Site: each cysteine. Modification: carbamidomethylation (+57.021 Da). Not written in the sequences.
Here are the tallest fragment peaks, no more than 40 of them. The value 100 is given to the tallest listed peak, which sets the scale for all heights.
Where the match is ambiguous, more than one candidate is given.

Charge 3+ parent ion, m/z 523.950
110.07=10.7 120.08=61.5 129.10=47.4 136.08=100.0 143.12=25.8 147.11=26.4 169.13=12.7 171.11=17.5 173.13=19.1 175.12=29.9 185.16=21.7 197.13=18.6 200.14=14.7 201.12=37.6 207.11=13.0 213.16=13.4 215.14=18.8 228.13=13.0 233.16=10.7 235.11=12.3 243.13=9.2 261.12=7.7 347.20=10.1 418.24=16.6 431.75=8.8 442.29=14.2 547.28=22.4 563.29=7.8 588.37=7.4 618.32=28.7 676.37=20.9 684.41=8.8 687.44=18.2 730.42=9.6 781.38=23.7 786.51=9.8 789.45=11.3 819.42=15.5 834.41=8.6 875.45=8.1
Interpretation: KAEAYLIYAEATAR, 0.99
Formula: C71H112N18O22; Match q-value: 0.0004; Stretches of unproven order: K1-A2, E3-Y5, T12-A13
Fragment annotation: 136.08 immonium Y, 175.12 y1, 618.32 y6, 781.38 y7, 547.28 y5, 676.37 b6, 418.24 y4, 200.14 b2, 789.45 b7, 347.20 y3, 563.29 b5

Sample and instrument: Proteolytic enzyme: trypsin. MS instrument: Q Exactive HF.